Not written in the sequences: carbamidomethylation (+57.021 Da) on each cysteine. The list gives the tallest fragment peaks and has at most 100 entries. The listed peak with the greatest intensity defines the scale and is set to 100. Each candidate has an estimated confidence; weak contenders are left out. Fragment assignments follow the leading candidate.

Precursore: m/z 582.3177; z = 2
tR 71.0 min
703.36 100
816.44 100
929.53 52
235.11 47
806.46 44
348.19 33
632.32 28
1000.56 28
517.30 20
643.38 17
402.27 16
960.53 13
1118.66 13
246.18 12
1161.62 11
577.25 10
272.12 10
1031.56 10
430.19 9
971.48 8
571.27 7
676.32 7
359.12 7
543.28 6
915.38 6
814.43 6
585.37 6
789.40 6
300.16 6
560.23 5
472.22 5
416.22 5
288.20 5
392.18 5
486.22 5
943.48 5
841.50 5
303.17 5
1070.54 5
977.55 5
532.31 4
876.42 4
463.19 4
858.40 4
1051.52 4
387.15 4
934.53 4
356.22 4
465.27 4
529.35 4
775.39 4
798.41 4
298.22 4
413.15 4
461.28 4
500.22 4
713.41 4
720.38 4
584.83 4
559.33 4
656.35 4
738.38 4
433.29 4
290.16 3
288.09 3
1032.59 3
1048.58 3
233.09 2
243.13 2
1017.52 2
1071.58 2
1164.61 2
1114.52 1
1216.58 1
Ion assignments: 246.18 is y2, 402.27 is y4, 517.30 is y5, 632.32 is y6, 703.36 is y7, 816.44 is y8, 929.53 is y9, 465.27 is y9²⁺, 1000.56 is y10, 235.11 is b2, 348.19 is b3, 461.28 is b4, 532.31 is b5, 1017.52 is b10, 272.12 is internal DGV, 300.16 is internal LAD, 359.12 is internal ADDG
Likeliest peptide: YAILADDGVVK
Match confidence: confident
PTMs: none; Formula: C53H86N12O17; Mass error: -2.2 ppm; Cleavages seen: 9 of 10; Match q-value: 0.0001; From protein: Peroxiredoxin-2E, chloroplastic (PRXIIE, Q949U7); Organism: Arabidopsis thaliana; Precursor neutral mass: 1162.621 Da; Order not fixed by the main ion series: G8-V9

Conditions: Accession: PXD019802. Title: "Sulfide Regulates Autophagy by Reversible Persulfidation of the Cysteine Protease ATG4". Organism(s): Arabidopsis thaliana. Experimental condition: genotype: wild type; material: leaf; treatment: abscisic acid; time: 3 h; medium: soil; extract: persulfidated proteins (tag-switch, streptavidin enrichment). Proteolysis was carried out with trypsin. The spectra were recorded on TripleTOF 5600.